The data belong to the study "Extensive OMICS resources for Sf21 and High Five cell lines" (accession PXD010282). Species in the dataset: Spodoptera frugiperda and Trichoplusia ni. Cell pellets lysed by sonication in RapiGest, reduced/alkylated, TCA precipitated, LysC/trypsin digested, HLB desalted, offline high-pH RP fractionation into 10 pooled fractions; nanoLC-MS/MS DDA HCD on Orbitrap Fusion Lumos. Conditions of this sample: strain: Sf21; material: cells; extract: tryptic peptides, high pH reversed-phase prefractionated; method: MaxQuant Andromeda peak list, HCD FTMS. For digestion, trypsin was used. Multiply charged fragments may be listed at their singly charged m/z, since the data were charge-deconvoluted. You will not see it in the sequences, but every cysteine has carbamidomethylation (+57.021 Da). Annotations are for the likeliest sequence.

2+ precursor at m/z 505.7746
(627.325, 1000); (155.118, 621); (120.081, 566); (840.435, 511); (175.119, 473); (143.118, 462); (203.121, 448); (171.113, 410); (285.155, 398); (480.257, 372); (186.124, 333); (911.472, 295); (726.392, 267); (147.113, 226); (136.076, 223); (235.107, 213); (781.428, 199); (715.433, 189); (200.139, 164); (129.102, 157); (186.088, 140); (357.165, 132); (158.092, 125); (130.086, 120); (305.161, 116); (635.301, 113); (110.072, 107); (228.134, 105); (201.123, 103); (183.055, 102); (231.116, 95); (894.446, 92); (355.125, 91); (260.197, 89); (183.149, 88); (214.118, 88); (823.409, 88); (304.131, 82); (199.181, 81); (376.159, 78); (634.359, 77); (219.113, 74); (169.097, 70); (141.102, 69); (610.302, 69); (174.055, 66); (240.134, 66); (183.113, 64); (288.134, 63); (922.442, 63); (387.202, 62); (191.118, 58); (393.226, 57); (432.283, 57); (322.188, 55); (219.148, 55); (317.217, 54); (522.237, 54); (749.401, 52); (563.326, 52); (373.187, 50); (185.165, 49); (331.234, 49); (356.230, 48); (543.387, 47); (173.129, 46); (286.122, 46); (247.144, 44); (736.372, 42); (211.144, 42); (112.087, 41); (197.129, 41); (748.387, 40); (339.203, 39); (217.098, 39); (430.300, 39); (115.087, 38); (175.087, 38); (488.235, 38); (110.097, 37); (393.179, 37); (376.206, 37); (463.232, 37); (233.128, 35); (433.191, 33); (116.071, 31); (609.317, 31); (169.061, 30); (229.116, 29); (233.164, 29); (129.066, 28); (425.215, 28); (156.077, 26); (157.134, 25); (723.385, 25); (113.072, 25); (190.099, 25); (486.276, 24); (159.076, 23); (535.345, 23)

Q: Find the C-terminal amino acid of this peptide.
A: Arginine, symbol R.

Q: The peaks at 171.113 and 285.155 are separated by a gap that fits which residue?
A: The difference is 114.042, which corresponds to asparagine (N), residue mass 114.043.

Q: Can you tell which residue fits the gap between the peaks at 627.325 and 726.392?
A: With a residue mass of 99.068, valine (V) matches the gap of 99.067.

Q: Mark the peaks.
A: 175.119: y1, 322.188: y2, 393.226: y3, 480.257: y4, 627.325: y5, 726.392: y6, 840.435: y7, 911.472: y8, 171.113: b2, 285.155: b3, 158.092: y1-17, 305.161: y2-17, 463.232: y4-17, 609.317: y5-18, 610.302: y5-17, 823.409: y7-17, 894.446: y8-17, 143.118: a2, 159.076: int. SA, 186.088: int. AN, 186.124: int. NV-28, 191.118: int. AF-28, 214.118: int. NV, 217.098: int. FS-18, 219.113: int. AF, 219.148: int. VF-28, 235.107: int. FS, 247.144: int. VF, 112.087: immonium R-17, 120.081: immonium F

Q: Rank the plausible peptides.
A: VANVFSAFR (confidence 99%)

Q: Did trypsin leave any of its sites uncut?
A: Zero missed sites.